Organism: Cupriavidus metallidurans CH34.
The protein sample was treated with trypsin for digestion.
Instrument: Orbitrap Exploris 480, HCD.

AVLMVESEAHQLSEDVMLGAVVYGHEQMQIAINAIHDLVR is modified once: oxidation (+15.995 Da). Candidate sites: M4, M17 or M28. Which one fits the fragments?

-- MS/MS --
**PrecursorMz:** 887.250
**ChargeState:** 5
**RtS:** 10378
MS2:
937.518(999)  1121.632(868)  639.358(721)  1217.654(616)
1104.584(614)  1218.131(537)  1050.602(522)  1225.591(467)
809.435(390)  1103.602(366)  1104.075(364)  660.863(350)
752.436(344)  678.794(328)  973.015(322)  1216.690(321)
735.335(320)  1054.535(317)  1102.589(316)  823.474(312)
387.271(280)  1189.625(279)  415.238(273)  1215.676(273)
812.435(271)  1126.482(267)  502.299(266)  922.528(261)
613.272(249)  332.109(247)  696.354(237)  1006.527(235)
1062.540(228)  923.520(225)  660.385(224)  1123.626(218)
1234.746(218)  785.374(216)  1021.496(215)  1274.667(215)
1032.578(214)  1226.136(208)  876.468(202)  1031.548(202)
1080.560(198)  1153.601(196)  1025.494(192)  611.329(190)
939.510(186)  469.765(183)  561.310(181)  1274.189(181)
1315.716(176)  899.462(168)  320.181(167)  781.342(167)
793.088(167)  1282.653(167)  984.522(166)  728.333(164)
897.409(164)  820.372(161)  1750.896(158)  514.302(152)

Localized to M17: AVLMVESEAHQLSEDVM(ox)LGAVVYGHEQMQIAINAIHDLVR. Compatible with y17^2 at 973.015, y19^2 at 1104.075 and y22^2 at 1217.654: M17. Not compatible: M28. The observation of b4 at 415.238, b5 at 514.302 and b15^2 at 820.372 is consistent with M17 and inconsistent with M4.

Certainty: very strong, 98%
Peak identities:
- 320.181: y5^2
- 332.109: internal SED
- 387.271: y3
- 415.238: b4
- 502.299: y4
- 514.302: b5
- 639.358: y5
- 752.436: y6
- 793.088: y21^3
- 820.372: b15^2
- 823.474: y7
- 937.518: y8
- 973.015: y17^2
- 1032.578: y9-H2O
- 1050.602: y9
- 1054.535: y18^2
- 1104.075: y19^2
- 1104.584: y19^2 isotope
- 1121.632: y10
- 1153.601: y20^2
- 1217.654: y22^2
- 1234.746: y11
- 1274.189: y23^2
- 1750.896: y15